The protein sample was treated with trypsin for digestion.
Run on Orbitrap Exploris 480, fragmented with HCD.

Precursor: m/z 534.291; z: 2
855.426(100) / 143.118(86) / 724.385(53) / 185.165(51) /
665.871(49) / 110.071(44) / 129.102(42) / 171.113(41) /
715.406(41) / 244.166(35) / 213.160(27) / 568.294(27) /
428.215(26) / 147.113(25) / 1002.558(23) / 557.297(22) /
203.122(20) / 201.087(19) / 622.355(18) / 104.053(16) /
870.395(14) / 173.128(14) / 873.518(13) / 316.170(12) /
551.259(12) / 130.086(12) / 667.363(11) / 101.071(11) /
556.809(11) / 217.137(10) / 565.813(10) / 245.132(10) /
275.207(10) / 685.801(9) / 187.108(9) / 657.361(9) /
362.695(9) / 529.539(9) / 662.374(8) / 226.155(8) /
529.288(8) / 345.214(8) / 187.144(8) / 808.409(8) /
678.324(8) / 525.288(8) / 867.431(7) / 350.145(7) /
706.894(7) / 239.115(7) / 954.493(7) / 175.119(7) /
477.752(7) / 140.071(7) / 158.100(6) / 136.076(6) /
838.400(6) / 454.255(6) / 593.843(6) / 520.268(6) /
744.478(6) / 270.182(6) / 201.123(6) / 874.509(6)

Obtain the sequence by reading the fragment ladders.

For precursor m/z 534.291 and charge 2+: neutral mass 1066.567 Da.

The y ions, taken from the C-terminus, build up from water plus a proton (19.018):
y1 175.119: +156.101 = R
y 454.255: +279.136 = residues left unassigned
y 568.294: +114.039 = N
y 667.363: +99.069 = V
y 724.385: +57.022 = G
y 855.426: +131.041 = M
y 954.493: +99.067 = V
The gap from the last y ion to the whole peptide (MH+) is 113.08, which corresponds to L/I

The steps fix LVMGVN[gap 279.136]R, where a mass stands for residues that they leave open. Read L as L or I.

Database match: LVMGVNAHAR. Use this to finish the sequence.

AHA weighs 279.133, for the gap of 279.136.
Whole peptide: calculated 1066.571 Da, measured 1066.567.

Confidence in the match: very likely, 90%
Peak assignments: 104.053 -> immonium M, 110.071 -> immonium H, 175.119 -> y1+, 185.165 -> a2+, 213.160 -> b2+, 362.695 -> y7++, 428.215 -> y8++, 454.255 -> y4+, 477.752 -> y9++, 525.288 -> precursor-H2O++, 568.294 -> y5+, 667.363 -> y6+, 724.385 -> y7+, 838.400 -> y8-NH3+, 855.426 -> y8+, 954.493 -> y9+
Probable second peptide in the scan: AVVSLQEENNKLKK, charge 3, m/z 533.97; its peaks: 147.113 -> y1+, 171.113 -> b2+, 270.182 -> b3+, 275.207 -> y2+, 744.478 -> y6+, 873.518 -> y7+, 1002.558 -> y8+